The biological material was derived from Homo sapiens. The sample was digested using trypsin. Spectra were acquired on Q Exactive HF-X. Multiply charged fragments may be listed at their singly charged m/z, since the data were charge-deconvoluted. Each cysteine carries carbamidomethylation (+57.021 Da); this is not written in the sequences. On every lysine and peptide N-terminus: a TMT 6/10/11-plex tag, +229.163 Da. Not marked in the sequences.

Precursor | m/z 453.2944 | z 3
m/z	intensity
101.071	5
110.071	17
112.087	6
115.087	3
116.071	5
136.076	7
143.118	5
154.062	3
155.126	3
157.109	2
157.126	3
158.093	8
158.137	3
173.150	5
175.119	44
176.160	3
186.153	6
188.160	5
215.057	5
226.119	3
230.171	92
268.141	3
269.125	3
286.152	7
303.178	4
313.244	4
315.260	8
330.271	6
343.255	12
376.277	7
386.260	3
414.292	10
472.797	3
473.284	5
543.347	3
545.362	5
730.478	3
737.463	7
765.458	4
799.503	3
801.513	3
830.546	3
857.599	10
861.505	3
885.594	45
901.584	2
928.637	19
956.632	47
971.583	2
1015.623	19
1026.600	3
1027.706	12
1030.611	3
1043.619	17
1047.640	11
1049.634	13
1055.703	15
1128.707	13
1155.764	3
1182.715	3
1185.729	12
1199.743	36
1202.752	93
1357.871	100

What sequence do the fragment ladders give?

The uncharged mass of the precursor at m/z 453.2944 (3+) is 1356.861 Da.

y-ion series, C-terminus onward, starting at 19.018 (water plus a proton):
y1 175.119: +156.101 = R
y2 303.178: +128.059 = Q
y4 473.284: +170.106 = a gap, perhaps A + V, or G + L/I
y5 830.546: +357.262 = K(+229.16)
y7 1015.623: +185.077 = a gap, perhaps A + N, or G + Q
From the end of the y ladder to the whole peptide (MH+): 342.25 = L/I with the terminal +229.16

b series from the N-terminal end, starting value H+ (1.007):
b1 343.255: +342.248 = L/I with the terminal +229.16
b2 414.292: +71.037 = A
b4 885.594: +471.302 = a gap, perhaps K(+229.16) + N
b5 956.632: +71.038 = A
b6 1055.703: +99.071 = V
Gap between the last b ion and the whole peptide (MH+, less water): 284.16 = a gap, perhaps Q + R

b 414.292 plus y 830.546 differs from the neutral mass plus two protons by 114.04 = N

The spectrum matches LANKAVQR, whose calculated mass is 1356.861 Da. These steps cannot tell L from I.

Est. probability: 99%
Matched peaks:
- 101.07: Imm-Q
- 112.09: Imm-R-NH3
- 157.11: y1-H2O
- 158.09: y1-NH3
- 175.12: y1
- 230.17: intact tag
- 286.15: y2-NH3
- 303.18: y2
- 315.26: a1
- 343.26: b1
- 414.29: b2
- 472.80: y6++
- 473.28: y4
- 543.35: int ANK
- 830.55: y5
- 857.60: a4
- 885.59: b4
- 928.64: a5
- 956.63: b5
- 1015.62: y7
- 1027.71: a6
- 1055.70: b6
- 1357.87: p